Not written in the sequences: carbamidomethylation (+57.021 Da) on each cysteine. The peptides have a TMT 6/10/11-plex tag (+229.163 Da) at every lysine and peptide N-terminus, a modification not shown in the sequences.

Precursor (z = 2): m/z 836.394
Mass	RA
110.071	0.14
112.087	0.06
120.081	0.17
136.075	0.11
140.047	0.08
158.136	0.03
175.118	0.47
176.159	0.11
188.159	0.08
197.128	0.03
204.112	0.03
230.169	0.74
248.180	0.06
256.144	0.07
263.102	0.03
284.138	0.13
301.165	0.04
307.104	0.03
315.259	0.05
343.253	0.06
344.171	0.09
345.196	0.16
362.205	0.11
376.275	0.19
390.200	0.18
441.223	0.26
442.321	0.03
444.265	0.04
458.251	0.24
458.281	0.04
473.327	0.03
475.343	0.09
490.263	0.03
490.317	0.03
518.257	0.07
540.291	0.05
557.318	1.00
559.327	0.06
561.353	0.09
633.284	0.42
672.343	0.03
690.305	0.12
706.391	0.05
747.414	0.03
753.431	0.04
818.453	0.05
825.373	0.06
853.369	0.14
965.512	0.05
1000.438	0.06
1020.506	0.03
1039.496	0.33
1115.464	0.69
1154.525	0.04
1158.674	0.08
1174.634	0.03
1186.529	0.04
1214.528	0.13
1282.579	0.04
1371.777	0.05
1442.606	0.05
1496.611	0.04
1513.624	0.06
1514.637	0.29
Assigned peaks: y1 (175.12) | y3 (458.25) | y4 (557.32) | y5 (672.34) | y8 (1039.50) | y9 (1154.53) | y10 (1282.58) | b1 (390.20) | b2 (518.26) | b3 (633.28) | b4 (690.31) | b5 (853.37) | b6 (1000.44) | b7 (1115.46) | b8 (1214.53) | y2-NH3 (344.17) | y3-NH3 (441.22) | y4-NH3 (540.29) | a1 (362.21) | a2 (490.26) | a5 (825.37) | a8 (1186.53) | internal VP (197.13) | internal PW-CO (256.14) | internal FD (263.10) | internal PW (284.14) | immonium R-NH3 (112.09) | immonium F (120.08) | immonium Y (136.08) | intact tag (230.17)
First choice: CQDGYFDVPWR, probability 99%
Modified residues: only the fixed ones
Elemental formula: C73[13C]4H107N18[15N]O21S
Calculated mass: 1670.7714 Da
Cleavages seen: 9 of 10
From protein: Laminin subunit beta-1 (NEMVEDRAFT_v1g187372, A7S9X8)
Protein positions: 297-307
Observed mass: 1670.773 Da

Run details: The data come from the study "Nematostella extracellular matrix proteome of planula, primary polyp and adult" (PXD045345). This one is from Nematostella vectensis. Sample details: material: decellularized mesoglea (extracellular matrix). The enzyme used for digestion was trypsin. The mass spectrometer used for acquisition was Q Exactive.